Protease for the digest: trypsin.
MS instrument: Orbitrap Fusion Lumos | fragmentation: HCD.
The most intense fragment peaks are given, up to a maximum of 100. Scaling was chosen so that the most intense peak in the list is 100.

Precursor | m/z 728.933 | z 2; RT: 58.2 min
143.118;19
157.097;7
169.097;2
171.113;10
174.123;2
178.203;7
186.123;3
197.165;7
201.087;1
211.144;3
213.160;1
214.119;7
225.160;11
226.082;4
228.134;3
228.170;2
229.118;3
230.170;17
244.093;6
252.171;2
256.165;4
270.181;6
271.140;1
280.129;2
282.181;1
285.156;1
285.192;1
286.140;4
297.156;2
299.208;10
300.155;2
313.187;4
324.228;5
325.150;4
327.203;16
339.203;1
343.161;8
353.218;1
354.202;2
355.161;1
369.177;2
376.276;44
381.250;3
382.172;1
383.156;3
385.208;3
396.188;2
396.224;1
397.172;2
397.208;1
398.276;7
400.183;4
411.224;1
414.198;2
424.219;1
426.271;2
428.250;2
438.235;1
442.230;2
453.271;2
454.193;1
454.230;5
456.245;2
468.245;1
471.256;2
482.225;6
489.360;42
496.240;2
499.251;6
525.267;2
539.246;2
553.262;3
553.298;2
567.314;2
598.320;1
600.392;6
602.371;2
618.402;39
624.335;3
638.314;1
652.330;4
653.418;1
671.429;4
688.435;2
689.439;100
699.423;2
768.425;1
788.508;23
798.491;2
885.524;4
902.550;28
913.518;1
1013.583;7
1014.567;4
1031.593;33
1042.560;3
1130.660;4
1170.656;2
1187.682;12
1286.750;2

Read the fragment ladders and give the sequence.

Converting the precursor at m/z 728.933 (2+) to neutral mass gives 1455.851 Da.

y ladder from the C-terminus, baseline water + proton = 19.018:
y1 376.276: +357.258 = K(+229.16)
y2 489.360: +113.084 = L/I
y3 618.402: +129.042 = E
y4 689.439: +71.037 = A
y5 788.508: +99.069 = V
y6 902.550: +114.042 = N
y7 1031.593: +129.043 = E
y8 1130.660: +99.067 = V
y9 1187.682: +57.022 = G
y10 1286.750: +99.068 = V
Subtract the last y ion from the whole peptide (MH+): 170.11 = a gap that may be A + V, or G + L/I (this step gives no order)

Beginning at a proton (1.007), read the b ions from the N-terminus:
b2 171.113: +170.106 = a gap that may be A + V, or G + L/I (this step gives no order)
b3 270.181: +99.068 = V
b4 327.203: +57.022 = G
b5 426.271: +99.068 = V
b 768.425: +342.154 = a gap that this step does not resolve

The steps fix {170.106}VGVENVAELK[TMT6plex], where a mass stands for residues that they leave open. Read L as L or I.

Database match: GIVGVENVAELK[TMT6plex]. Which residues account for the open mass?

170.106: GI, 170.106 by calculation
Its calculated mass is 1455.850 Da, and the precursor gives 1455.851.

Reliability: very high, 99%
Fragment matches: 143.12 [a2] | 157.10 [int. VG] | 171.11 [b2] | 186.12 [int. NV-CO] | 201.09 [int. AE] | 213.16 [int. IV] | 214.12 [int. NV] | 226.08 [int. EN-H2O] | 229.12 [int. VE] | 230.17 [cleaved tag] | 244.09 [int. EN] | 252.17 [b3-H2O] | 256.17 [int. VGV] | 270.18 [b3] | 285.16 [int. NVA] | 286.14 [int. GVE] | 299.21 [a4] | 300.16 [int. VAE] | 325.15 [int. VEN-H2O] | 327.20 [b4] | 343.16 [int. VEN] | 376.28 [y1] | 385.21 [int. VGVE] | 398.28 [a5] | 400.18 [int. GVEN] | 414.20 [int. ENVA] | 426.27 [b5] | 442.23 [int. VENV] | 489.36 [y2] | 600.39 [y3-H2O] | 618.40 [y3] | 652.33 [b7-NH3] | 671.43 [y4-H2O] | 689.44 [y4] | 768.43 [b8] | 788.51 [y5] | 885.52 [y6-NH3] | 902.55 [y6] | 1013.58 [y7-H2O] | 1014.57 [y7-NH3] | 1031.59 [y7] | 1130.66 [y8] | 1170.66 [y9-NH3] | 1187.68 [y9] | 1286.75 [y10]